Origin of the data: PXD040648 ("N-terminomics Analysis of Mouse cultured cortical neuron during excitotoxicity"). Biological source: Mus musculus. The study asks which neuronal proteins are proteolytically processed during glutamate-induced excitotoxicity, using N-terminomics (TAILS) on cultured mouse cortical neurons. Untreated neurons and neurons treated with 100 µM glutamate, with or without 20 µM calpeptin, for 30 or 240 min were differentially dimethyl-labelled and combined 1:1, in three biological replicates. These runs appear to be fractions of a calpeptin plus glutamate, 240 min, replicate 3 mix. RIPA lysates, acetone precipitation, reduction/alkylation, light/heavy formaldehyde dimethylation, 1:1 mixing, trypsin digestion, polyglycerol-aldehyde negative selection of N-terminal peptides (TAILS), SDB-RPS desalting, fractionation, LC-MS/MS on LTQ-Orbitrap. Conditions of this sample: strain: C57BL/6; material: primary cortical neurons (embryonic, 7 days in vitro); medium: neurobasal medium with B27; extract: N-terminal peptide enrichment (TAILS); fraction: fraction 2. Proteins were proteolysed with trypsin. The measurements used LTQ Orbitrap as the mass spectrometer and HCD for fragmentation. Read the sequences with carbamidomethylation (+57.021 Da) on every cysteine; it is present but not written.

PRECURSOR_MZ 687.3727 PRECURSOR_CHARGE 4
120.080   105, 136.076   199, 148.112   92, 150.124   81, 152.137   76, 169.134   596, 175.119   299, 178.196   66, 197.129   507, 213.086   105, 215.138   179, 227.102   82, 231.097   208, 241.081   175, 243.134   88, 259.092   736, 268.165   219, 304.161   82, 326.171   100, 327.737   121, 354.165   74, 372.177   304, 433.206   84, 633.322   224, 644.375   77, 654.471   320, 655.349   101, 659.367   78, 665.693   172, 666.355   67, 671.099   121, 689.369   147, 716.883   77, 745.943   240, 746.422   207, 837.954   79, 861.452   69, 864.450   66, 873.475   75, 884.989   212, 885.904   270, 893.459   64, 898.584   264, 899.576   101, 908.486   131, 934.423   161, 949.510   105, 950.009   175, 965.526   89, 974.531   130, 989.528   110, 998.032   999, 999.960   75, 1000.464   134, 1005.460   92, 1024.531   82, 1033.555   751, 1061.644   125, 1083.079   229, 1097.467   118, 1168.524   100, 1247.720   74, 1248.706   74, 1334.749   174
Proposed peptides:
1. EEIIPVAPEYDK[+28.0313]SGEYPFPLIK[+28.0313]R	90%
Modifications: dimethylation on K12 and dimethylation on K22
Elemental formula: C130H200N28O37
Monoisotopic mass: 2745.4629 Da
Precursor mass error: -0.4 ppm
Protein: Medium-chain specific acyl-CoA dehydrogenase, mitochondrial (Acadm, P45952)
Residues: 58-80
Species: Mus musculus
Assigned peaks:
* 120.080 = immonium F
* 136.076 = immonium Y
* 169.134 = internal PV-CO
* 175.119 = y1
* 197.129 = internal PV
* 215.138 = internal EI-CO
* 227.102 = internal PE
* 231.097 = a2
* 241.081 = b2-H2O
* 243.134 = internal EI
* 259.092 = b2
* 268.165 = internal PVA
* 327.737 = y5^2
* 354.165 = b3-H2O
* 372.177 = b3
* 654.471 = y5
* 659.367 = y11-NH3^2
* 665.693 = y16^3
* 689.369 = y17^3
* 745.943 = y12^2
* 884.989 = y14^2
* 898.584 = y7
* 949.510 = y15^2
* 950.009 = y15^2+i
* 989.528 = y16-NH3^2
* 998.032 = y16^2
* 1033.555 = y17^2
* 1061.644 = y8
* 1083.079 = y18^2
* 1247.720 = y10
* 1334.749 = y11